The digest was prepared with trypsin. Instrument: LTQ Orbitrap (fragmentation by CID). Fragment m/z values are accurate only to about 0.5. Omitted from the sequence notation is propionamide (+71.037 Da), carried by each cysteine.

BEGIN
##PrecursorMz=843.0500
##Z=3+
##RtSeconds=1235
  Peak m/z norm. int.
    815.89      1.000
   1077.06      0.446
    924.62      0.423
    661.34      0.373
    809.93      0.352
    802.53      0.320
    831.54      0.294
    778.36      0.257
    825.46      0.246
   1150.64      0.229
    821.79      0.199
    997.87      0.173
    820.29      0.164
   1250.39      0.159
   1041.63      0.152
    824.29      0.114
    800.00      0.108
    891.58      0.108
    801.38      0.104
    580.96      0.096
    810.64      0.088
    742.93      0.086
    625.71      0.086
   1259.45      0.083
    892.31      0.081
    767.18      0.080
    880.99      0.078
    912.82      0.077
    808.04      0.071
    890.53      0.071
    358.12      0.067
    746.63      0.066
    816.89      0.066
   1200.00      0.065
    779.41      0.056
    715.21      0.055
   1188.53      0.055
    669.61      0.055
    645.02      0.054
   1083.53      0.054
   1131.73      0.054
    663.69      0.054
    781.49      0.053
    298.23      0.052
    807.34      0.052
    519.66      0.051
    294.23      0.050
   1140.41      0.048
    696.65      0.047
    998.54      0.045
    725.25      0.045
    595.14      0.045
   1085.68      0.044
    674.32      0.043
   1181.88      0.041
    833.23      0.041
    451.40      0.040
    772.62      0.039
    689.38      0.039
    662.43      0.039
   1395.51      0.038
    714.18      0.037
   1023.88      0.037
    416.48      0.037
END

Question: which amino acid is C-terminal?
K (lysine).

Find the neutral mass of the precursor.
In daltons, 2526.128, from (m/z − 1.00728) × 3.

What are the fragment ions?
1077.06 y21++, 924.62 y18++, 661.34 y12++, 809.93 y15++, 1150.64 y22++, 997.87 y19++, 820.29 b8-H2O, 1250.39 y11, 1041.63 y20++, 625.71 y11++, 1259.45 b13-H2O, 892.31 y8, 767.18 b7, 880.99 y17++, 1200.00 y23++, 1140.41 b22++

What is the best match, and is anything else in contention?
{"QVM[Oxidation]ASM[Oxidation]SAAPAEAPSCACGDKVTK": "near certain"}

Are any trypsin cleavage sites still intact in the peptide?
Total missed: 1 (after K21).

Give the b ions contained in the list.
b7 and b22.

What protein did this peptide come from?
Propanediol dehydratase small subunit PduE (pduE, A0A4V1GM22), residues 13 to 36.

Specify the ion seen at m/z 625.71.
Identity of m/z 625.71: y11++ - the last 11 residues (PSCACGDKVTK), charge 2+.